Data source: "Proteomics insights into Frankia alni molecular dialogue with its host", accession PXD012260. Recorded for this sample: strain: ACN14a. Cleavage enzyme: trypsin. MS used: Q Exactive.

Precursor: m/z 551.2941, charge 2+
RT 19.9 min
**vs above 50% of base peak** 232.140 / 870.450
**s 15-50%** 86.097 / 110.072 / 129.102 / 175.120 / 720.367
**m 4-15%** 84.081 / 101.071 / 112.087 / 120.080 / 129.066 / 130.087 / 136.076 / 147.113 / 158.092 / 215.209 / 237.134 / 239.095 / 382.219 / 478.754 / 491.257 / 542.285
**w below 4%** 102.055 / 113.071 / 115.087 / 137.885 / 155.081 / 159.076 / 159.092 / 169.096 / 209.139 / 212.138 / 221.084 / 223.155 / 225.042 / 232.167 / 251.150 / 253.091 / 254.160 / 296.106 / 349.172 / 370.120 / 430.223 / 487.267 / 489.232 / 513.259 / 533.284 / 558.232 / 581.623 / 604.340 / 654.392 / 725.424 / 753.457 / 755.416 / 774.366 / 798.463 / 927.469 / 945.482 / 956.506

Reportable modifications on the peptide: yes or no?
No, nothing to report.

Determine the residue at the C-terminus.
R = arginine.

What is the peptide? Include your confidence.
GAPRPYLDGR
Posterior probability: 0.99
Lower-ranked matches: -

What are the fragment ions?
175.120 (y1), 232.140 (y2), 720.367 (y6), 487.267 (y8++), 129.066 (b2), 382.219 (b4), 755.416 (b7), 870.450 (b8), 927.469 (b9), 158.092 (y1-NH3), 430.223 (y7-NH3++), 956.506 (y8-NH3), 478.754 (y8-NH3++), 101.071 (a2), 542.285 (parent-H2O++), 169.096 (int. AP), 254.160 (int. PR), 489.232 (int. PYLD), 86.097 (Imm-L/I), 112.087 (Imm-R-NH3), 136.076 (Imm-Y)

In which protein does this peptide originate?
NADPH-dependent FMN reductase (Flavine mononucleotide reductase) (ssuE, Q0RE49), residues 97 to 106.

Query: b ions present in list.
b2, b4, b7, b8 and b9.